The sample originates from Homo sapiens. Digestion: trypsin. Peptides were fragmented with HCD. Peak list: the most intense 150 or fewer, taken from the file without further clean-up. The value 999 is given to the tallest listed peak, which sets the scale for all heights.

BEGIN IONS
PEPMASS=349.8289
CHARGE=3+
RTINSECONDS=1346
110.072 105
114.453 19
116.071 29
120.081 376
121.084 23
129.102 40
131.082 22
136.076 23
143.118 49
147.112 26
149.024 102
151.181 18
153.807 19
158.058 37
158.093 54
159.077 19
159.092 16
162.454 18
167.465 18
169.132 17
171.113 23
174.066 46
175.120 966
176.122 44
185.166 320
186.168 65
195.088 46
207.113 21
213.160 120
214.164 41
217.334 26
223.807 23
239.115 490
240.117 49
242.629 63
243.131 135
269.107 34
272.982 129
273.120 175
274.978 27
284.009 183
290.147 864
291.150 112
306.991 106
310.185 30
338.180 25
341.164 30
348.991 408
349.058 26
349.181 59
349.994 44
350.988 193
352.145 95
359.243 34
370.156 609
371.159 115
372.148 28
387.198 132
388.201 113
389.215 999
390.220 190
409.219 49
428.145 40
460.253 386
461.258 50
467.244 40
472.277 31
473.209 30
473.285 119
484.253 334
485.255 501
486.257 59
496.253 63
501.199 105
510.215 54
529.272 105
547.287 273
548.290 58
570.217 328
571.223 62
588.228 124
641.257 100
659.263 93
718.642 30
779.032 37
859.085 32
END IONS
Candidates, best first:
* THMMSAVDR: 99%
Theoretical neutral mass: 1046.4637 Da
Error: +1.1 ppm
Backbone bonds with an ion: 7 of 8
Organism: Homo sapiens
Residues whose order the peaks leave open: T1-H2
Assignments: 175.120 -> y1 +R, 290.147 -> y2 +D, 389.215 -> y3 +V, 460.253 -> y4 +A, 547.287 -> y5 +S, 239.115 -> b2 +TH, 370.156 -> b3 +M, 501.199 -> b4 +M, 588.228 -> b5 +S, 659.263 -> b6 +A, 158.093 -> y1-NH3, 273.120 -> y2-NH3, 529.272 -> y5-H2O, 352.145 -> b3-H2O, 570.217 -> b5-H2O, 641.257 -> b6-H2O, 131.082 -> internal SA-CO, 143.118 -> internal AV-CO, 159.077 -> internal SA, 171.113 -> internal AV, 269.107 -> internal HM, 110.072 -> H immonium, 176.122 -> y1 iso1, 240.117 -> b2 iso1, 291.150 -> y2 iso1, 371.159 -> b3 iso1, 390.220 -> y3 iso1, 461.258 -> y4 iso1, 548.290 -> y5 iso1, 571.223 -> b5-H2O iso1